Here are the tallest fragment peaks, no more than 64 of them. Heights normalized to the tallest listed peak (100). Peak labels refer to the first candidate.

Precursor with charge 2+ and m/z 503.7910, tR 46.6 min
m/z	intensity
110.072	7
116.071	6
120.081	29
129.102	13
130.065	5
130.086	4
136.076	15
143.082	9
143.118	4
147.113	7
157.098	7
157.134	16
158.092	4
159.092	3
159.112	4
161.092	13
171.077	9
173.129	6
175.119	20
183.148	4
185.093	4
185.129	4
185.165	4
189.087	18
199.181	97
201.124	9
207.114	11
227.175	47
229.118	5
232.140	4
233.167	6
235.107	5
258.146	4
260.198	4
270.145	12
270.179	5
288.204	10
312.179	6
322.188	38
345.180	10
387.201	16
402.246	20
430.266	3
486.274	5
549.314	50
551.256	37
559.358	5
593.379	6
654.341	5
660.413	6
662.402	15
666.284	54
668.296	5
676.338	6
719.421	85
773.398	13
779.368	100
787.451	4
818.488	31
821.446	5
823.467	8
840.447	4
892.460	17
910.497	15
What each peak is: 175.119 (y1), 232.140 (y2), 402.246 (y4), 549.314 (y5), 662.402 (y6), 719.421 (y7), 818.488 (y8), 189.087 (b2), 345.180 (b4), 158.092 (y1-NH3), 171.077 (b2-H2O), 270.145 (b3-H2O), 161.092 (a2), 258.146 (internal-TVG), 270.179 (internal-VGI), 120.081 (F immonium)
Call: STVGIFGLGR
Estimated confidence: confident, 99%
Modified residues: none
Theoretical neutral mass: 1005.5607 Da
Neutral mass: 1005.567 Da
Residues whose order the peaks leave open: S1-T2, G7-L8

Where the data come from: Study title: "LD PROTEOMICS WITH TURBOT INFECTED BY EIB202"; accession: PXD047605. Organism(s): Scophthalmus maximus. Sample conditions: material: liver lipid droplets; time: 48 hours post-injection; treatment: PBS injection (control). For digestion, trypsin was used. The mass spectrometer used was Q Exactive HF, with HCD as the fragmentation method.